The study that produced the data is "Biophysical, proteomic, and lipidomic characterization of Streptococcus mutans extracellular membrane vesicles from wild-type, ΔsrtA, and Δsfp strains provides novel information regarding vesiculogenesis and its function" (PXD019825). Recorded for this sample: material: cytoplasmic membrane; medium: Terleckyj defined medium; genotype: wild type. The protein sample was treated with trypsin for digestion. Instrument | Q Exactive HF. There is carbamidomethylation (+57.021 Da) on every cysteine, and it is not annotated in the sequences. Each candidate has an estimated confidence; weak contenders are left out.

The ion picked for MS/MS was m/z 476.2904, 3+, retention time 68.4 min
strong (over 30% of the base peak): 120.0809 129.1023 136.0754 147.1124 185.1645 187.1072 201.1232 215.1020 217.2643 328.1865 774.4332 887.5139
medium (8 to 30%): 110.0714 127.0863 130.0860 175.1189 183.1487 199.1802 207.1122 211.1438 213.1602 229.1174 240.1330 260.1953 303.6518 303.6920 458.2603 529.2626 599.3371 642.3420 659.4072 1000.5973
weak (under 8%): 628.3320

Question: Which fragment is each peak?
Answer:
129.1023  y1-H2O
130.0860  y1-NH3
147.1124  y1
185.1645  a2
213.1602  b2
328.1865  b3
599.3371  y11-NH3++
659.4072  y6
774.4332  y7
887.5139  y8
1000.5973  y9

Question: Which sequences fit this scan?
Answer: VLDVLLDGEKVVK, 99%

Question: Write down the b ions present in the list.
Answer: b2 and b3.

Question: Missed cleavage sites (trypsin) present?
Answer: Missed after K10; count 1.

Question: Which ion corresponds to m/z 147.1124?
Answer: m/z 147.1124, ion y1, the last residue (K), charge 1+.